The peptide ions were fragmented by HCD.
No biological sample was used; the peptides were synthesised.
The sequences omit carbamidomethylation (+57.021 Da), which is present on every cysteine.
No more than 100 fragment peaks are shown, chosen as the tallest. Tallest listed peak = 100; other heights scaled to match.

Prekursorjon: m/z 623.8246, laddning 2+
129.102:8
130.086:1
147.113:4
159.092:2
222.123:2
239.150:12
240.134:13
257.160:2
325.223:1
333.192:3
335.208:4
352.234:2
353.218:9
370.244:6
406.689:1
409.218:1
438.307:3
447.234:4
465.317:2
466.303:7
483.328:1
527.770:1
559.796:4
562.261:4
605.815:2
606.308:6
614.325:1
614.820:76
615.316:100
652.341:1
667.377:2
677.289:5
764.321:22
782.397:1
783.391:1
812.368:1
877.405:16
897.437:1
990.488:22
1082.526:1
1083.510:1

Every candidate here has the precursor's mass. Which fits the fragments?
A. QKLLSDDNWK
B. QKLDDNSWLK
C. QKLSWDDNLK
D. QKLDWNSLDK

The answer is A.

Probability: 0.99
Labelled peaks:
mz,ion
615.316,p-NH3++
614.820,p-H2O++
990.488,y8+
764.321,y6+
877.405,y7+
240.134,b2-NH3+
239.150,b2-H2O+
353.218,b3-NH3+
129.102,y1-H2O+
466.303,b4-NH3+
370.244,b3+
677.289,y5+
562.261,y4+
447.234,y3+
147.113,y1+
559.796,y9++
333.192,y2+
352.234,b3-H2O+
159.092,immonium W
257.160,b2+
465.317,b4-H2O+
667.377,b6-H2O+
783.391,b7-NH3+
483.328,b4+
1082.526,b9-H2O+
782.397,b7-H2O+
897.437,b8-NH3+
130.086,y1-NH3+
1083.510,b9-NH3+